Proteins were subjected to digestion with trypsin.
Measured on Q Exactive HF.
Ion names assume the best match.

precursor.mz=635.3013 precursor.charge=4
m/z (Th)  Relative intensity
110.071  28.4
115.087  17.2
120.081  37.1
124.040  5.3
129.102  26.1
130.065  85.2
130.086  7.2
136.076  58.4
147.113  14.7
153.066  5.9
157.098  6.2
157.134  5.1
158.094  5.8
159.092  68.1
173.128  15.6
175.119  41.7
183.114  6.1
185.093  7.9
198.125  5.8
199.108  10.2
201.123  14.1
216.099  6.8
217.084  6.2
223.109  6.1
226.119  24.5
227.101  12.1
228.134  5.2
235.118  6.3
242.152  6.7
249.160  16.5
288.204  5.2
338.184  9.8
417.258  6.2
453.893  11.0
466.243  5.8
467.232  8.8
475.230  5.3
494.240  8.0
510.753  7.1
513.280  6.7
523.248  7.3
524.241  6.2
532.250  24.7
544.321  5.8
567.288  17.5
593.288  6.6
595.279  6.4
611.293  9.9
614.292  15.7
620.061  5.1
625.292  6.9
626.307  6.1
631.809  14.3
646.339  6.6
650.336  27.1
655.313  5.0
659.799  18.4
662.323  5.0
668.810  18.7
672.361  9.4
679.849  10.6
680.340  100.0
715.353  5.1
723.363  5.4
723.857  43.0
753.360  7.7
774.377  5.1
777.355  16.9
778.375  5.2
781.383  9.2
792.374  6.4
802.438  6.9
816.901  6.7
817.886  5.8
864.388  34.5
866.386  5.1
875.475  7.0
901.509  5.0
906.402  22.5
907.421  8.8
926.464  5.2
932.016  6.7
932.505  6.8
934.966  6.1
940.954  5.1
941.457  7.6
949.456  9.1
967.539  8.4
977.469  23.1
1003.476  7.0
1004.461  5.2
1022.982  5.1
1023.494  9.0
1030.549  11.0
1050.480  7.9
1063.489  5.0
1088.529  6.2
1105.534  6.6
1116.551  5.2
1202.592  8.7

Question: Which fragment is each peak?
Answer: y1 +R (175.12) | y6++ (467.23) | y7++ +S (510.75) | y8++ +L (567.29) | y9++ +Q[Deamidated] (631.81) | y10++ +P (680.34) | y10+++ (453.89) | y11++ +S (723.86) | y12++ +W (816.90) | y16++ (1022.98) | b2 +LN (228.13) | b4 +EH (494.24) | b7 +PSN (792.37) | b8 +N (906.40) | y1-NH3 (158.09) | y5-NH3 (753.36) | y7-NH3 (1003.48) | y8-NH3 (1116.55) | y11-NH3++ (715.35) | a4 (466.24) | imm(H) (110.07) | imm(F) (120.08) | imm(Y) (136.08) | imm(W) (159.09)

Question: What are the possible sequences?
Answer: LNEHPSNNWSPQ[Deamidated]LSYFEYRR
Reliability: very strong
Next best: none close

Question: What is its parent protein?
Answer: Laminin subunit gamma-2 (LAMC2, Q13753), residues 319 to 338.

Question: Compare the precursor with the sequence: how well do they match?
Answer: m/z calculated: 635.3004. Resulting error: +1.5 ppm.

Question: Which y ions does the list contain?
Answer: y1, y6, y7, y8, y9, y10, y11, y12 and y16.

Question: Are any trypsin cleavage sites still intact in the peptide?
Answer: Yes; the enzyme missed 1, after R19.